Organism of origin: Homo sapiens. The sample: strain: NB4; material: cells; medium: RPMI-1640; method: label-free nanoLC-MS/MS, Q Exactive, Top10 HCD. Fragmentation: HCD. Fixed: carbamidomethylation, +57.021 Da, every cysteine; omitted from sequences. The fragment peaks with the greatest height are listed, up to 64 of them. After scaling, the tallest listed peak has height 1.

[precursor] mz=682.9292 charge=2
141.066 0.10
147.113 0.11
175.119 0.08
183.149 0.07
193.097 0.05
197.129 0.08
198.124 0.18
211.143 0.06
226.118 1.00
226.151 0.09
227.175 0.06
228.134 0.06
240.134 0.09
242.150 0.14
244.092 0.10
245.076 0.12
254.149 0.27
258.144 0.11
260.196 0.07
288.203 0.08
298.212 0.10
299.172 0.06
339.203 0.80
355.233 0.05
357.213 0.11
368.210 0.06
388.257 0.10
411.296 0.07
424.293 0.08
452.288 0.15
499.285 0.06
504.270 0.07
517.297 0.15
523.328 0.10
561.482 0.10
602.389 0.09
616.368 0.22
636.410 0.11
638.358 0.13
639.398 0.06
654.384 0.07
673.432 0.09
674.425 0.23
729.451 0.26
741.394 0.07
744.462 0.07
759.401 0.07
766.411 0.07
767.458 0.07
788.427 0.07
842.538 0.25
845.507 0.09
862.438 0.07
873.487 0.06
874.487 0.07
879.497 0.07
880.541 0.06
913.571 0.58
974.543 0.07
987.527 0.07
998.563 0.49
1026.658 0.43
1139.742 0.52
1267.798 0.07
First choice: PQLIALIVEQLK
Certainty: 99%
Lower-ranked matches: none in contention
Elemental formula: C64H113N15O17 | Mass error: -0.0 ppm | Share of listed intensity explained: 62% | Source protein: Biorientation of chromosomes in cell division protein 1 (BOD1, Q96IK1) | Organism: Homo sapiens | Observed mass: 1363.844 Da | Residues whose order the peaks leave open: none
Marked peaks: 147.11 (y1), 260.20 (y2), 388.26 (y3), 517.30 (y4), 616.37 (y5), 729.45 (y6), 842.54 (y7), 913.57 (y8), 1026.66 (y9), 1139.74 (y10), 1267.80 (y11), 226.12 (b2), 339.20 (b3), 452.29 (b4), 523.33 (b5), 636.41 (b6), 499.29 (y4-H2O), 198.12 (a2), 424.29 (a4), 674.43 (precursor-NH3(2+)), 227.18 (int. LI), 242.15 (int. QL), 298.21 (int. LIA), 355.23 (int. QLI), 411.30 (int. LIAL)